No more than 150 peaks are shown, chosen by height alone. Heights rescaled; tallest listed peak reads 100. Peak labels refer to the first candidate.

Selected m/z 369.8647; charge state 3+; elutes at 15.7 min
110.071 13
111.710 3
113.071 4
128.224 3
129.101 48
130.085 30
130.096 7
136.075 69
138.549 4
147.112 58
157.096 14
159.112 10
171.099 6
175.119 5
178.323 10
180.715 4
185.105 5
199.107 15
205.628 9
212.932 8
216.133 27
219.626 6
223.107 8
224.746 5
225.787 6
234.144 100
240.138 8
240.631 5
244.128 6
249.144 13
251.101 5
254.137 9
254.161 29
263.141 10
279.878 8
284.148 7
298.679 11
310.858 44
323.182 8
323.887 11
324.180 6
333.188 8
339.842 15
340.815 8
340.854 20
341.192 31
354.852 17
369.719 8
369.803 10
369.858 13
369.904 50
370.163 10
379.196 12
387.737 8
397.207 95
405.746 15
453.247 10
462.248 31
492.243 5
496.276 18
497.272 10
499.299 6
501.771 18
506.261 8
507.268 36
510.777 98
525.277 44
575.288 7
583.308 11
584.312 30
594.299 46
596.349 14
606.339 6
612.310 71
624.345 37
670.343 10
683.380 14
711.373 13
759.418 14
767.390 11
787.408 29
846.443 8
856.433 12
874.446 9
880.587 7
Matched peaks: y1 at 147.112, y2 at 234.144, y3 at 397.207, y3²⁺ at 199.107, y4 at 496.276, y5 at 583.308, y6 at 670.343, y7 at 767.390, y8²⁺ at 462.248, y9²⁺ at 510.777, y9³⁺ at 340.854, b3 at 341.192, b3²⁺ at 171.099, b4²⁺ at 219.626, b5 at 525.277, b5²⁺ at 263.141, b6 at 612.310, b7 at 711.373, b8 at 874.446, y1-H2O at 129.101, y1-NH3 at 130.085, y2-H2O at 216.133, y3-H2O at 379.196, y8-H2O²⁺ at 453.247, y9-H2O²⁺ at 501.771, b3-H2O at 323.182, b5-H2O at 507.268, b5-H2O²⁺ at 254.137, b6-H2O at 594.299, b8-H2O at 856.433, a2 at 157.096, a6 at 584.312, a7 at 683.380, a8 at 846.443, internal-YS-CO at 223.107, internal-YS at 251.101, internal-PR at 254.161, internal-PRPSSV at 624.345, immonium Y at 136.075
Top candidate: SPRPSSVYSK - 0.99
PTMs: none | Formula: C48H78N14O16 | Precursor mass error: +0.2 ppm | Bond coverage: 9 of 9 | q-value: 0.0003

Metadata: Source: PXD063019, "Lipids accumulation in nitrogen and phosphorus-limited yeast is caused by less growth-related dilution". Species in the dataset: Yarrowia lipolytica and Rhodotorula toruloides. Recorded for this sample: strain: IFO0880; material: cells; method: label-free data-dependent acquisition, Orbitrap Fusion Lumos. The digesting enzyme was trypsin. Fragmentation used: HCD.